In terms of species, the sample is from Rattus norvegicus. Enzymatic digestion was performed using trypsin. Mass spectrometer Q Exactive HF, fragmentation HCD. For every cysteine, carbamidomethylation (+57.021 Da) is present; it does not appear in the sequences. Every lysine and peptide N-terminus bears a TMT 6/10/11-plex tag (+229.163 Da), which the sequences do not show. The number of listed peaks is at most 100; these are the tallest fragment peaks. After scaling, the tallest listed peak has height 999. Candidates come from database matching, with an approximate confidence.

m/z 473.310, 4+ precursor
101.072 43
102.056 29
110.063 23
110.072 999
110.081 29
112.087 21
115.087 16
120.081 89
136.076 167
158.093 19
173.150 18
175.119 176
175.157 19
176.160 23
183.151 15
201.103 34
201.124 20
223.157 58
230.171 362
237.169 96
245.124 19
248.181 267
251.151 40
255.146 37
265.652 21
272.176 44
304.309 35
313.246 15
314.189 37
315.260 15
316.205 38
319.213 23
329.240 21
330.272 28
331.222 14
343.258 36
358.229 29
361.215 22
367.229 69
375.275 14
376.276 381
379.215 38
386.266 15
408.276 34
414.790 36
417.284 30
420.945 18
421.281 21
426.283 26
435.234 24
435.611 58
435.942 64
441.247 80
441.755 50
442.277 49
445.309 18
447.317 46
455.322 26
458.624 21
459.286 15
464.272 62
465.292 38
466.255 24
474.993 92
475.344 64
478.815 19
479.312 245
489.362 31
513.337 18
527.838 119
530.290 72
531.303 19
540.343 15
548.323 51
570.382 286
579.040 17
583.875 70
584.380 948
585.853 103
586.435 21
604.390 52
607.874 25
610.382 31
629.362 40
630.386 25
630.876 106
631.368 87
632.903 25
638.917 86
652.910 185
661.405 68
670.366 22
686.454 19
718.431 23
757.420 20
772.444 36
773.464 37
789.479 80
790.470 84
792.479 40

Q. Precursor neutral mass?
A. 1889.211 Da, calculated as (m/z − 1.00728) × 4.

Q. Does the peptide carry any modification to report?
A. None.

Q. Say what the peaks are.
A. 102.056 is imm. E; 110.072 is imm. H; 223.157 is internal IH-CO; 230.171 is whole tag; 237.169 is y2++; 251.151 is internal IH; 358.229 is b2+; 376.276 is y1+; 414.790 is b4++; 435.611 is b8+++; 435.942 is b8+++ isotope; 455.322 is y2-H2O+; 479.312 is b5++; 527.838 is b6++; 584.380 is b7++; 652.910 is b8++

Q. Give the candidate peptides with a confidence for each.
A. GALKEPIHIPK, 95%

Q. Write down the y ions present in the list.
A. y1 and y2.

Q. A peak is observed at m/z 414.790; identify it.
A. m/z 414.790 is assigned as b4++, that is, the first 4 residues (GALK), charge 2+.

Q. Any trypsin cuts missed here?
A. The peptide has 1, after K4.